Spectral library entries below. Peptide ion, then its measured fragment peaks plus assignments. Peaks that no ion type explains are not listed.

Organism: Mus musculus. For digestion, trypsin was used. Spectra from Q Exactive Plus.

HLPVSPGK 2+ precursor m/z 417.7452
peak 584.34 442 y6
peak 566.33 31 y6-H2O
peak 388.22 232 y4
peak 301.19 517 y3
peak 284.16 39 y3-NH3
peak 251.15 698 b2
peak 235.14 116 y5-H2O++
peak 223.16 835 a2
peak 204.13 96 y2
peak 147.11 256 y1
peak 130.09 126 y1-NH3
peak 129.10 305 y1-H2O
peak 110.07 503 imm. H
peak 101.11 33 imm. K
peak 86.10 307 imm. L/I
peak 84.08 554 imm. K-NH3
peak 72.08 470 imm. V
peak 70.07 1000 imm. P
peak 60.05 90 imm. S
Probability correct: 99%